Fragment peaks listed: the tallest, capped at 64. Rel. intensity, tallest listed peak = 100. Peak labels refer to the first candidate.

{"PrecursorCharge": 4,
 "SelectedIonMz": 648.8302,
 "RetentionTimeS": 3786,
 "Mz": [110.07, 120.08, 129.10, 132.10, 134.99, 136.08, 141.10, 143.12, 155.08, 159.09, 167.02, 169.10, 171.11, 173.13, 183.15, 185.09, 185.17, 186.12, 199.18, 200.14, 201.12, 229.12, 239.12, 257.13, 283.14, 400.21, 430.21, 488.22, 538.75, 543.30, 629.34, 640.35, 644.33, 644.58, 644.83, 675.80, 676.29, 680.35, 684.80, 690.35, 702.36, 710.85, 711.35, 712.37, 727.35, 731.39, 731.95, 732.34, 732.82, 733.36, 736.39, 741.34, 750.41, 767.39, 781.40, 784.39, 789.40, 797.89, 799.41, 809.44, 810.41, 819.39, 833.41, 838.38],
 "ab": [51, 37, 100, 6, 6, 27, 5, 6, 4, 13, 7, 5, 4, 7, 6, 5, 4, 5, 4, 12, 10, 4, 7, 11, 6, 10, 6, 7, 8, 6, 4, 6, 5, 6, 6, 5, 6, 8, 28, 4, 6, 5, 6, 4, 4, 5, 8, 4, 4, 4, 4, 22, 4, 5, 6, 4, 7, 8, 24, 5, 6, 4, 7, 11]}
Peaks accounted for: y2 (257.13), y6 (702.36), y7 (799.41), y7^2 (400.21), y14^2 (809.44), b7 (838.38), b8^2 (488.22), b9^2 (538.75), b11^2 (684.80), b12^2 (741.34), b13^2 (797.89), b14^2 (833.41), y2-H2O (239.12), y7-H2O (781.40), y13-NH3^2 (750.41), b11-H2O^2 (675.80), b11-NH3^2 (676.29), b12-H2O^2 (732.34), b12-NH3^2 (732.82), precursor-H2O^4 (644.33), precursor-NH3^4 (644.58), int(PG) (155.08), int(AK) (200.14), int(PGQ) (283.14), int(PGQF) (430.21), int(PGQFI) (543.30), int(PGQFIH) (680.35), H immonium (110.07), F immonium (120.08), Y immonium (136.08), precursor-NH3^4 iso1 (644.83)
Match: QRDYFGAHTYELLAKPGQFIHT
Confidence: 0.90
Error: -0.2 ppm; Matched intensity: 57%; Bond coverage: 10 of 21; Protein's organism: Homo sapiens

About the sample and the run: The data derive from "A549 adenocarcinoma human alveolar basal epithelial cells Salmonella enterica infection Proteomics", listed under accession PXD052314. The study covers Escherichia coli and Homo sapiens. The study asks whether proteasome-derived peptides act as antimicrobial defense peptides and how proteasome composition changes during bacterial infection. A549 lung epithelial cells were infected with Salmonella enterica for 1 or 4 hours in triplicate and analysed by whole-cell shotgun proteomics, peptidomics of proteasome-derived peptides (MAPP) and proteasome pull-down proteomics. Experimental condition: strain: A549; material: cells. A protease was not used on the sample before the peptides were measured. Instrument = Orbitrap Exploris 480; fragmentation = HCD.